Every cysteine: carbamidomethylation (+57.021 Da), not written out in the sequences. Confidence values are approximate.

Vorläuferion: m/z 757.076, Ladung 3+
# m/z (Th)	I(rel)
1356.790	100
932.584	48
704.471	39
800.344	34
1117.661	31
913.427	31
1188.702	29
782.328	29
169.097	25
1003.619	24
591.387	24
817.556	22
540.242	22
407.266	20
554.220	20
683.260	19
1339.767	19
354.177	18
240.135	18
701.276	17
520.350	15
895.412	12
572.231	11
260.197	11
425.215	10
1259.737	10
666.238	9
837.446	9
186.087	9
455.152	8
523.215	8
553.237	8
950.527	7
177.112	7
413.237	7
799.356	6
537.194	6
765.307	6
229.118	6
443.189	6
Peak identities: int. PA (169.097), int. AN (186.087), int. VE (229.118), int. PAA (240.135), y2+ (260.197), int. PAAN (354.177), y3+ (407.266), int. ADIL (413.237), int. PAANA (425.215), b5-H2O+ (455.152), y4+ (520.350), int. PAANAD (540.242), b6-H2O+ (554.220), b6+ (572.231), y5+ (591.387), b7-H2O+ (683.260), b7+ (701.276), y6+ (704.471), b8-H2O+ (782.328), b8+ (800.344), y7+ (817.556), b9-H2O+ (895.412), b9+ (913.427), y8+ (932.584), y9+ (1003.619), y10+ (1117.661), y11+ (1188.702), y12+ (1259.737), y13-NH3+ (1339.767), y13+ (1356.790)
Peptide: EN[Deamidated]GGNVEVIPAANADILALFLK, 85%; or ENGGN[Deamidated]VEVIPAANADILALFLK, 10%
These differ only in where the modification sits.
PTMs: deamidation on N2; Monoisotopic mass: 2268.2002 Da; Bonds covered: 15 of 21; From protein: ABC uptake transporter, substrate-binding protein (NVIE_024150, A0A060HND3); Protein positions: 186-207; Organism: Nitrososphaera viennensis; Measured neutral mass: 2268.206 Da; Stretches of unproven order: E1-V6, L21-K22

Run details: Species: Nitrososphaera viennensis EN76. Sample details: strain: EN76; material: membrane fraction; medium: freshwater medium with ammonium chloride and pyruvate; setting: continuous bioreactor culture; extract: n-dodecyl-beta-D-maltoside solubilised membrane proteins, gel bands. The sample was digested using trypsin. Spectra from Q Exactive HF. Note that fragments of known charge are reported as if singly charged.